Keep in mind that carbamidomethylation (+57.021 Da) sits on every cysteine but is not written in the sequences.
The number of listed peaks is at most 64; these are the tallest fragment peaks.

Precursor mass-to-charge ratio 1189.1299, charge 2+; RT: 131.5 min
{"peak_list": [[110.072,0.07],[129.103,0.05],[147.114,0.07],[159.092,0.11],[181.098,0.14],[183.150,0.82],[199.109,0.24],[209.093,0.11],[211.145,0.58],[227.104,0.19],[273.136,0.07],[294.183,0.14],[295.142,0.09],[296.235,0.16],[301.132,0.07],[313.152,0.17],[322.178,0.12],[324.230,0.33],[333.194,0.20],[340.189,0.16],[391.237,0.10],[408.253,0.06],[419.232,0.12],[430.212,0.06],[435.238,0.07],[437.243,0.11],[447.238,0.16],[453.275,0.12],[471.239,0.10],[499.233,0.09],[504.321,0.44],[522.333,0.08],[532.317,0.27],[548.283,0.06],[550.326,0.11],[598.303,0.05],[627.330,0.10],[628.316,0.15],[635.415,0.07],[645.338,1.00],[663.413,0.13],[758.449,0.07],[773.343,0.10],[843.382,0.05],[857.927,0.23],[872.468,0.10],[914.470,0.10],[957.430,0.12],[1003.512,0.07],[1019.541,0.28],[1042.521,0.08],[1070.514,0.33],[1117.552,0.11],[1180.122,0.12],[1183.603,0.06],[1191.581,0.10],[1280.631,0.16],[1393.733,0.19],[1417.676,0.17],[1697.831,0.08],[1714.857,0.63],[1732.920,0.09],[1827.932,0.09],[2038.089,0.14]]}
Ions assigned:
110.07: imm H
129.10: y1-H2O
147.11: y1
159.09: imm W
183.15: int PI-CO
199.11: a2
209.09: b2-H2O
211.15: int PI
227.10: b2
273.14: int HY-CO
295.14: int PTN-H2O
301.13: int HY
313.15: int PTN
322.18: b3-H2O
324.23: int IPI
333.19: y2
340.19: b3
419.23: b4-H2O
430.21: y3-NH3
435.24: int PTVH
437.24: b4
447.24: y3
499.23: int PTNW
522.33: a5
532.32: b5-H2O
548.28: y4
550.33: b5
598.30: int PTVHY
627.33: y5-H2O
628.32: y5-NH3
635.42: a6
645.34: y5
663.41: b6
857.93: y15^2
872.47: y8
914.47: y16^2
1003.51: y9
1019.54: y18^2
1117.55: y10
1180.12: prec-H2O^2
1417.68: y12
1697.83: y15-NH3
1714.86: y15
1732.92: b16
1827.93: y16
Proposed sequence: EPIPILPTVHYNMGGIPTNWK
Match probability: 0.99
Mods: none | Formula: C111H169N27O29S | Theoretical neutral mass: 2376.2300 Da | Share of listed intensity explained: 75% | Taxon: Candida albicans | Precursor neutral mass: 2376.245 Da | Order not fixed by the main ion series: E1-P2, P7-V9, H10-Y11, G14-I16

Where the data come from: Sample source (organism): Candida albicans. Conditions of this sample: material: isolated mitochondria; extract: FASP trypsin digest. The protease used was trypsin. Instrument and fragmentation method: LTQ Orbitrap Elite, HCD.